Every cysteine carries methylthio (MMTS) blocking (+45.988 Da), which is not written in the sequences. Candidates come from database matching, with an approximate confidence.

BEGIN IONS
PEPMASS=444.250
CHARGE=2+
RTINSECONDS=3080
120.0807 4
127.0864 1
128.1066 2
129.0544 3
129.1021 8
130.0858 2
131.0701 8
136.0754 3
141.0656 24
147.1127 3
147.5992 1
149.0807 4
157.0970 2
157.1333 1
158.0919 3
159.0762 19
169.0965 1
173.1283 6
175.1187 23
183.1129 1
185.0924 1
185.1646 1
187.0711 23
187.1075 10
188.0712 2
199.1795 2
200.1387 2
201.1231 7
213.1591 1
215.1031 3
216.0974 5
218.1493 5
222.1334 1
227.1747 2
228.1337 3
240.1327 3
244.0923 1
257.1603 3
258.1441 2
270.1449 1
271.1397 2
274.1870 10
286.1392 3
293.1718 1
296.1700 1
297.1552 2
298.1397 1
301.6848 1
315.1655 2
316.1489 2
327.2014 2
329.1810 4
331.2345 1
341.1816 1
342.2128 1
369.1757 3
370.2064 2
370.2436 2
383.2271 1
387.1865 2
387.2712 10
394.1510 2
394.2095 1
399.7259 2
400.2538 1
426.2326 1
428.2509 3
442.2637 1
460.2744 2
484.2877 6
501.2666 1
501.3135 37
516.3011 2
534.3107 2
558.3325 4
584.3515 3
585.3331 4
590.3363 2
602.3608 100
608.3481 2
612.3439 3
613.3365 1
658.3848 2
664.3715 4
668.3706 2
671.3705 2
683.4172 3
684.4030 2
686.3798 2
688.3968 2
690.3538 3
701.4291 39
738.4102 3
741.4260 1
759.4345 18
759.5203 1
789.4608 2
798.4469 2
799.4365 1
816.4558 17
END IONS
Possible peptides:
1. ADVTNLVR (confidence 99%)
Elemental formula: C37H66N12O13
Calculated monoisotopic mass: 886.4872 Da
Explained intensity: 70%
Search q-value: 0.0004
Measured neutral mass: 886.485 Da
Cleavage: one end was not made by the enzyme
Explained peaks: 602.36: y5; 701.43: y6; 501.31: y4; 175.12: y1; 187.07: b2; 159.08: a2; 816.46: y7; 187.11: int. DV-28; 274.19: y2; 387.27: y3; 201.12: int. VT; 173.13: int. VT-28; 484.29: y4-17; 216.10: int. TN; 329.18: int. TNL; 585.33: y5-17; 584.35: y5-18; 257.16: y2-17; 286.14: b3; 428.25: int. VTNL; 215.10: int. DV; 683.42: y6-18; 228.13: int. NL; 369.18: b4-18; 158.09: y1-17; 315.17: int. VTN; 370.24: y3-17; 316.15: int. DVT; 258.14: a3; 684.40: y6-17; 399.73: y7-18^2; 387.19: b4; 327.20: int. NLV; 297.16: int. VTN-18; 200.14: int. NL-28; 798.45: y7-18; 342.21: y6-18^2; 213.16: int. LV; 183.11: int. VT-18; 293.17: y5-17^2; 799.44: y7-17; 185.16: int. LV-28; 301.68: y5^2; 298.14: int. DVT-18

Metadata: In terms of species, the sample is from Marchantia polymorpha. The protein sample was treated with trypsin for digestion. Spectra were recorded on Orbitrap Exploris 480 using HCD fragmentation.